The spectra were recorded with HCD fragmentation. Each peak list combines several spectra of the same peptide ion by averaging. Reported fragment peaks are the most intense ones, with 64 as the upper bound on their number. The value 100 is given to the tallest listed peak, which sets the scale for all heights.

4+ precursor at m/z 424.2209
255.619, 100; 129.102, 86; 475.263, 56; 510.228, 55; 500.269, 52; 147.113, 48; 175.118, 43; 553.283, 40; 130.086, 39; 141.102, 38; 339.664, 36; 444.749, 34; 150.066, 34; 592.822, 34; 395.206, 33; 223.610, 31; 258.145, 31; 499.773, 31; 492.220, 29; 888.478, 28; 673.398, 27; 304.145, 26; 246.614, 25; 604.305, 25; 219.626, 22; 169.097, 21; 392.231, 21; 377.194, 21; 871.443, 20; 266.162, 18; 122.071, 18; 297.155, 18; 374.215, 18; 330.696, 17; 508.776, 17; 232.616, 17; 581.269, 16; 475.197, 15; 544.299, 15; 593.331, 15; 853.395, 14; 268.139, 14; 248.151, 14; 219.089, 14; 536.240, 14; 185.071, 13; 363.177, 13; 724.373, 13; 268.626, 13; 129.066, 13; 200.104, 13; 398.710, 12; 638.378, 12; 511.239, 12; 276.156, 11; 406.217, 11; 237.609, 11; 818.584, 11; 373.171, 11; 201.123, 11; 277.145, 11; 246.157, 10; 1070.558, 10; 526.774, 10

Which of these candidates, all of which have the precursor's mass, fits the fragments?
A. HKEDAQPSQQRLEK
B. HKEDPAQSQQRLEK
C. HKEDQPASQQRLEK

B; HKEDPAQSQQRLEK. The b and y ions that match come to 12 for A, 14 for B and 11 for C.

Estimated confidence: near certain
Identified fragments:
  255.619 b4^2
  129.102 y1-H2O
  510.228 b4
  500.269 y8-NH3^2
  147.113 y1
  130.086 y1-NH3
  141.102 internal PA-CO
  339.664 b6^2
  444.749 y7^2
  592.822 y10^2
  395.206 b3
  258.145 y2-H2O
  499.773 y8-H2O^2
  492.220 b4-H2O
  673.398 y5
  304.145 b5^2
  246.614 b4-H2O^2
  169.097 internal PA
  392.231 y6-H2O^2
  377.194 b3-H2O
  266.162 b2
  297.155 internal PAQ
  508.776 y8^2
  544.299 y9^2
  593.331 y10^2 13C
  248.151 b2-H2O
  200.104 internal AQ
  511.239 b9^2
  276.156 y2
  373.171 internal KED
  1070.558 y9-NH3